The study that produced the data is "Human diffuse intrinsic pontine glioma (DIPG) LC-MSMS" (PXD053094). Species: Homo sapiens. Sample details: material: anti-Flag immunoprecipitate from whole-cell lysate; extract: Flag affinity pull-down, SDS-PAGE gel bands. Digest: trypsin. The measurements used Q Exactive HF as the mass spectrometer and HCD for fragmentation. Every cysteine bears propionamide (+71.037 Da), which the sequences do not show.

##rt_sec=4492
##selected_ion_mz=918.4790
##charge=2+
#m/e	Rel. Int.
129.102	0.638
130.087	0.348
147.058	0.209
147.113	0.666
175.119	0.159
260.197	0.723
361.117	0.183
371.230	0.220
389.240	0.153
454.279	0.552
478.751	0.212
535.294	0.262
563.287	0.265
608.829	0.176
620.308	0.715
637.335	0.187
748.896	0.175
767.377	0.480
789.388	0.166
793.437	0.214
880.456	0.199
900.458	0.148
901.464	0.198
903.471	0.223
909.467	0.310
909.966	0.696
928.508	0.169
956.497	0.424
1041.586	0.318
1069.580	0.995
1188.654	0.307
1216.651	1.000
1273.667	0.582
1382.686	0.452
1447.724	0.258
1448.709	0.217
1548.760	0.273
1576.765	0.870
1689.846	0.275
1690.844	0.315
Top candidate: SPLRPQNYLFGCELK - 99%
PTMs: only the fixed ones
Theoretical neutral mass: 1834.9400 Da
Mass error: +1.9 ppm
Cleavages seen: 9 of 14
Protein: Nucleophosmin (NPM1, P06748)
Residues: 10-24
Organism: Homo sapiens
Neutral mass: 1834.943 Da
Termini: one end was not made by the enzyme
Fragment matches: 129.102: y1-H2O | 130.087: y1-NH3 | 147.113: y1 | 260.197: y2 | 361.117: int. GCE | 371.230: y3-H2O | 389.240: y3 | 454.279: b4 | 478.751: b8++ | 535.294: b9++ | 563.287: y4 | 608.829: b10++ | 620.308: y5 | 637.335: b11++ | 767.377: y6 | 793.437: b7 | 880.456: y7 | 909.467: parent-H2O++ | 909.966: parent-NH3++ | 928.508: a8 | 956.497: b8 | 1041.586: a9 | 1069.580: b9 | 1188.654: a10 | 1216.651: b10 | 1273.667: b11 | 1382.686: y11 | 1447.724: b12 | 1548.760: a13 | 1576.765: b13 | 1689.846: b14 | 1690.844: b14 13C